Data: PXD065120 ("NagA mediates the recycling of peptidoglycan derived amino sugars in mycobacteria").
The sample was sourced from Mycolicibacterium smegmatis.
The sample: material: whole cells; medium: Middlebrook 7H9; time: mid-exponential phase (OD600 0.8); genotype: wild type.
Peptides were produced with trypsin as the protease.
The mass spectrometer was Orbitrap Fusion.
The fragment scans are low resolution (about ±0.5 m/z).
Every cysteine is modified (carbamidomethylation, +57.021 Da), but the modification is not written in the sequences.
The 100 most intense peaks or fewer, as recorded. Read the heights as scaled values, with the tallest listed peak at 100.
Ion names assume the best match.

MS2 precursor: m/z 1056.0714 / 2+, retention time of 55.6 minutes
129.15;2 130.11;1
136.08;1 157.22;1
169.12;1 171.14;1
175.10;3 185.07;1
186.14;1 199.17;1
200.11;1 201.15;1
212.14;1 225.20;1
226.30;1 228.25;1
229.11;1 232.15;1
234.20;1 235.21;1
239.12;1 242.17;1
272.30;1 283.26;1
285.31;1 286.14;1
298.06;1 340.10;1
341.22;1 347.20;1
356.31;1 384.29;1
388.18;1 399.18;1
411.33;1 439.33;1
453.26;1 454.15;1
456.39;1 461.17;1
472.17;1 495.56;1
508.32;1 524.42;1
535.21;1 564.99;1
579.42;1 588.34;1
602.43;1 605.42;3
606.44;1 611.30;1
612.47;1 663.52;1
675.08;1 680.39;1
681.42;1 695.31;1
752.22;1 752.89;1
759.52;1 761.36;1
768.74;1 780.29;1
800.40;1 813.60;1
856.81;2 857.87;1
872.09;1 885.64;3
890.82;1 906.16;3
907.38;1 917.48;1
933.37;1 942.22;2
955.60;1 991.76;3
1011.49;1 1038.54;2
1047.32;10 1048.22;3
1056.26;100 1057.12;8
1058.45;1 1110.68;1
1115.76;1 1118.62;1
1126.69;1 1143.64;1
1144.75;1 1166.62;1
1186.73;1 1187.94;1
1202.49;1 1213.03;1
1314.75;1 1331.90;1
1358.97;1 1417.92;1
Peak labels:
- 175.10: y1 +R
- 508.32: y4 +GYL
- 605.42: y5 +P
- 761.36: y6 +R
- 602.43: y11^2
- 856.81: y16^2
- 885.64: y17^2 +G
- 942.22: y18^2 +L
- 991.76: y19^2 +V
- 229.11: b2 +EV
- 399.18: b4 +LG
- 681.42: b7 +PNA
- 780.29: b8 +V
- 588.34: y5-NH3
- 1058.45: y9-NH3
- 1314.75: y12-NH3
- 663.52: b7-H2O
- 201.15: a2
- 1047.32: precursor-H2O^2
- 136.08: Y immonium
- 606.44: y5 13C
Possible sequences:
1) EVLGPNAVQAGSLNRPGYLR - 0.99
PTMs: none | Molecular formula: C92H151N29O28 | Precursor error: -0.0 ppm | From protein: Alanine--tRNA ligase (alaS, A0QWQ4) | Protein positions: 592-611 | Organism: Mycolicibacterium smegmatis | Precursor neutral mass: 2110.128 Da